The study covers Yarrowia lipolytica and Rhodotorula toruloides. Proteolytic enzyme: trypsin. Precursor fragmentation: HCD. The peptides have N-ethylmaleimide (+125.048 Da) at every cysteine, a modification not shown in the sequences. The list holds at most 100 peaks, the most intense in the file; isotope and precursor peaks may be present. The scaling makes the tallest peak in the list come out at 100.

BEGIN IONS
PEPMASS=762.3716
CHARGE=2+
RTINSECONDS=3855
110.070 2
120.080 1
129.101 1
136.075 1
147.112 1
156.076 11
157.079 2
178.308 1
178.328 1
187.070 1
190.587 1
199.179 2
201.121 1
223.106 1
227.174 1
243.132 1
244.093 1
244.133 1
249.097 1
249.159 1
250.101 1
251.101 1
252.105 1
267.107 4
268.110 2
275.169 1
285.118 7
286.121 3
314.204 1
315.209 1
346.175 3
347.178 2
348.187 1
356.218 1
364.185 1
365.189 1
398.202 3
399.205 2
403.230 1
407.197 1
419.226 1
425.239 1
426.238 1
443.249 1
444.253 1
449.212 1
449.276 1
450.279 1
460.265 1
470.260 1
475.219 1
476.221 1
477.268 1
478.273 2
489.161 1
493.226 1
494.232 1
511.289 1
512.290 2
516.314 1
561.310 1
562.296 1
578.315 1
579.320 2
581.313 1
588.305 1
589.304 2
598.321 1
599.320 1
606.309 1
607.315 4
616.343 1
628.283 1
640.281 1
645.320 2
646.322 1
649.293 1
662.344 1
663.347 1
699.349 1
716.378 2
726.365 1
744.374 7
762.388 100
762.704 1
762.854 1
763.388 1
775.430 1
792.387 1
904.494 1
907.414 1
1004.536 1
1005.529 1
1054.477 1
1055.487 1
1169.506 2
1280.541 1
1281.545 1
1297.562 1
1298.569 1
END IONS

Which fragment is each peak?
y1 +K 147.112; y3 +SN 348.187; y4 +A 419.226; y6 +PE 645.320; y7 +F 792.387; y8 +D 907.414; y9 +F 1054.477; y10 +D 1169.506; y11 +Q 1297.562; y11++ 649.293; b2 +LI 227.174; b4 +QD 470.260; y1-H2O 129.101; y11-NH3 1280.541; y11-H2O++ 640.281; b5-H2O 599.320; a2 199.179; immonium F 120.080; y6 13C 646.322; y9 13C 1055.487; y11-NH3 13C 1281.545; y11 13C 1298.569

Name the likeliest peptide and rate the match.
LIQDFDFPEASNK, 0.99

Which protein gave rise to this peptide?
rRNA processing protein Enp2 (Rt10032_c09g3891, A0A511KK82, Rhodotorula toruloides), residues 58 to 70; number of other genes with the same peptide: 3.